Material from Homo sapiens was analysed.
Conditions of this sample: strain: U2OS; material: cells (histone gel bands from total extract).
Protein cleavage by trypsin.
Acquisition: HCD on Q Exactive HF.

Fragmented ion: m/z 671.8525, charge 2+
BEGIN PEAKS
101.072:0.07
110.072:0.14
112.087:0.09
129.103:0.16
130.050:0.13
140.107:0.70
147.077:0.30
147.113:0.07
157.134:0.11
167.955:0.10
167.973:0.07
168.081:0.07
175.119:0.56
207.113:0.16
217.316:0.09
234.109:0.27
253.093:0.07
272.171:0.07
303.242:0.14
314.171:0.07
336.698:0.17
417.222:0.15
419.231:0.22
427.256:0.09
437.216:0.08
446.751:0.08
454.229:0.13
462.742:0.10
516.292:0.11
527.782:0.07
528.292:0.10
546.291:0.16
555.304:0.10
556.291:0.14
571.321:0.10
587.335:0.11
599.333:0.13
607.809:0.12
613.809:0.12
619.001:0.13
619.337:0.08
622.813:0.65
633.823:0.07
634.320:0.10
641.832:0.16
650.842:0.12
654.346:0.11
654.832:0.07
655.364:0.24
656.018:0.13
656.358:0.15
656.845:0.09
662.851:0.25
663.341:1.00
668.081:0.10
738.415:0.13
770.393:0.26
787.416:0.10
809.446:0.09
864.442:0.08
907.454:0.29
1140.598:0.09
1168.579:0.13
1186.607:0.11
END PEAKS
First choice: SFK(prop)HDVRGNAR (strong)
Elemental formula: C57H91N21O17
Calculated monoisotopic mass: 1341.6902 Da
Mass error: +0.2 ppm
Explained intensity: 45%
Bonds covered: 6 of 10
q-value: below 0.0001
Species: Homo sapiens
Measured neutral mass: 1341.690 Da
Residues whose order the peaks leave open: S1-K3, G8-A10
Peak identities:
BEGIN PEAKS
101.072:0.07 (unknown)
110.072:0.14 (H immonium)
112.087:0.09 (R-NH3 immonium)
129.103:0.16 (unknown)
130.050:0.13 (unknown)
140.107:0.70 (unknown)
147.077:0.30 (unknown)
147.113:0.07 (unknown)
157.134:0.11 (unknown)
167.955:0.10 (unknown)
167.973:0.07 (unknown)
168.081:0.07 (unknown)
175.119:0.56 (y1)
207.113:0.16 (a2)
217.316:0.09 (unknown)
234.109:0.27 (unknown)
253.093:0.07 (HD internal)
272.171:0.07 (unknown)
303.242:0.14 (unknown)
314.171:0.07 (unknown)
336.698:0.17 (y6++)
417.222:0.15 (y4)
419.231:0.22 (b3)
427.256:0.09 (unknown)
437.216:0.08 (K(prop)HD internal)
446.751:0.08 (unknown)
454.229:0.13 (y8-NH3++)
462.742:0.10 (y8++)
516.292:0.11 (unknown)
527.782:0.07 (unknown)
528.292:0.10 (a4)
546.291:0.16 (y9-NH3++)
555.304:0.10 (unknown)
556.291:0.14 (b4)
571.321:0.10 (unknown)
587.335:0.11 (unknown)
599.333:0.13 (unknown)
607.809:0.12 (unknown)
613.809:0.12 (unknown)
619.001:0.13 (unknown)
619.337:0.08 (y10-H2O++)
622.813:0.65 (unknown)
633.823:0.07 (unknown)
634.320:0.10 (unknown)
641.832:0.16 (unknown)
650.842:0.12 (unknown)
654.346:0.11 (unknown)
654.832:0.07 (unknown)
655.364:0.24 (y6-NH3)
656.018:0.13 (unknown)
656.358:0.15 (unknown)
656.845:0.09 (unknown)
662.851:0.25 (precursor-H2O++)
663.341:1.00 (precursor-NH3++)
668.081:0.10 (unknown)
738.415:0.13 (unknown)
770.393:0.26 (b6)
787.416:0.10 (y7)
809.446:0.09 (unknown)
864.442:0.08 (unknown)
907.454:0.29 (y8-NH3)
1140.598:0.09 (a10)
1168.579:0.13 (b10)
1186.607:0.11 (unknown)
END PEAKS